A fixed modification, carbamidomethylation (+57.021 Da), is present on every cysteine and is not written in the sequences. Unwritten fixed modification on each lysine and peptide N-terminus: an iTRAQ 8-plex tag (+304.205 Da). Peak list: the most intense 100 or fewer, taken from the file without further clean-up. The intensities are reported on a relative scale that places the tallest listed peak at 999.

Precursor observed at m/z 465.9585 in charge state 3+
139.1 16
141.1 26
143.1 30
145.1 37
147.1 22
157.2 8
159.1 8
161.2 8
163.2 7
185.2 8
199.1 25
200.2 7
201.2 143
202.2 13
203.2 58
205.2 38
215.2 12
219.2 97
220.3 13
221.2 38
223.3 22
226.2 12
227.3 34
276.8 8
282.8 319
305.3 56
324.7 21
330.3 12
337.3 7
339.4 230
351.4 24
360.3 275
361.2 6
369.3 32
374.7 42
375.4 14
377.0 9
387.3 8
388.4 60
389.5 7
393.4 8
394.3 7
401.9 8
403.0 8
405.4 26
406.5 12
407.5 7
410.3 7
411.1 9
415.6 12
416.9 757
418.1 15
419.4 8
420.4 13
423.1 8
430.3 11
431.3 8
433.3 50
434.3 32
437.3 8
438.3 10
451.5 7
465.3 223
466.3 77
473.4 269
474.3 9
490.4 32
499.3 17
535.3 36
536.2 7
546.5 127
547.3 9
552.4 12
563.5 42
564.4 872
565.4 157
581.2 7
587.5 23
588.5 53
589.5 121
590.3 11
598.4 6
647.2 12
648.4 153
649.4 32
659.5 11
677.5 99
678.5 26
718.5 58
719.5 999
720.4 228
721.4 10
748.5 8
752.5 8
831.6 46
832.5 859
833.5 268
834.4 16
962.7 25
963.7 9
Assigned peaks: 564.4 (y2), 282.8 (y2^2+), 677.5 (y3), 339.4 (y3^2+), 374.7 (y4^2+), 535.3 (b2), 648.4 (b3), 719.5 (b4), 360.3 (b4^2+), 832.5 (b5), 416.9 (b5^2+), 473.4 (b6^2+), 433.3 (y1-H2O), 546.5 (y2-H2O), 351.4 (b4-H2O^2+), 536.2 (b2 M+1), 547.3 (y2-H2O M+1), 565.4 (y2 M+1), 649.4 (b3 M+1), 678.5 (y3 M+1), 720.4 (b4 M+1), 833.5 (b5 M+1)
Possible peptides:
1. DDLALLK	0.50
2. DDIALLK	0.50
Precursor neutral mass: 1394.854 Da

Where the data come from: Sample source (organism): Rattus rattus. The proteins underwent trypsin digestion. Acquired on LTQ Orbitrap Velos with CID. The fragment scans are low resolution (about ±0.5 m/z).